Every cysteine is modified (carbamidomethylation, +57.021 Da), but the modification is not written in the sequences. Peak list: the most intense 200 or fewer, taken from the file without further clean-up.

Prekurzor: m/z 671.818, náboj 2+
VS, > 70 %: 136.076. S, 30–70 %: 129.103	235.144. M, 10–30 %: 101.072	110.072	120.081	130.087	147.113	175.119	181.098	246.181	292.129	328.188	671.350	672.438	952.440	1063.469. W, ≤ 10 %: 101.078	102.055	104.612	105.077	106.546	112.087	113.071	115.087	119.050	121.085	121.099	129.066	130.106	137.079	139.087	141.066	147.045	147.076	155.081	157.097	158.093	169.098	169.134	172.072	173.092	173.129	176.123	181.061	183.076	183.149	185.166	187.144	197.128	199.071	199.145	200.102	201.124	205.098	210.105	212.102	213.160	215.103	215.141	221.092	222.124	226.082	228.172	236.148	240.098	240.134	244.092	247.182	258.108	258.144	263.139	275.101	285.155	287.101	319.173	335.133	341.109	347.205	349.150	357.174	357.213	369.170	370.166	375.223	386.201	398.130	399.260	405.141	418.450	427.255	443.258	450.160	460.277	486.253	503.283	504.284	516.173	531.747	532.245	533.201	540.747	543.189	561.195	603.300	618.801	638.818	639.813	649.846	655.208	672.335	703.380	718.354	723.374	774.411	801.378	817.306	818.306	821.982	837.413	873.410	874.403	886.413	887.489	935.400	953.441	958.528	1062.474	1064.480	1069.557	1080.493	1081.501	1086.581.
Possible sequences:
  VYQDNGYQEVK: 0.99
Mods: none; Formula: C59H87N15O21; Matched intensity: 52%; Cleavages seen: 8 of 10; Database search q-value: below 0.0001; Stretches of unproven order: V1-Y2, G6-Y7
Labelled peaks: 101.072: immonium Q; 102.055: immonium E; 129.103: y1-H2O; 130.087: y1-NH3; 130.106: y1-H2O isotope; 136.076: immonium Y; 137.079: immonium Y isotope; 147.113: y1; 172.072: int. NG; 221.092: int. GY; 228.172: y2-H2O; 235.144: a2; 236.148: a2 isotope; 240.098: int. QE-H2O; 244.092: int. QD; 246.181: y2; 247.182: y2 isotope; 258.108: int. QE; 263.139: b2; 287.101: int. DNG; 292.129: int. YQ; 335.133: int. NGY; 349.150: int. GYQ; 357.213: y3-H2O; 375.223: y3; 450.160: int. DNGY; 486.253: y4-NH3; 503.283: y4; 504.284: y4 isotope; 531.747: y9-H2O^2+; 532.245: y9-H2O^2+ isotope; 540.747: y9^2+; 723.374: y6; 837.413: y7; 935.400: y8-NH3; 952.440: y8; 953.441: y8 isotope; 1062.474: y9-H2O; 1063.469: y9-NH3; 1064.480: y9-NH3 isotope; 1080.493: y9; 1081.501: y9 isotope

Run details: The biological material was derived from Bordetella bronchiseptica. Sample conditions: material: cells; medium: Stainer-Scholte medium. Enzyme used for proteolysis: trypsin. MS instrument: Q Exactive.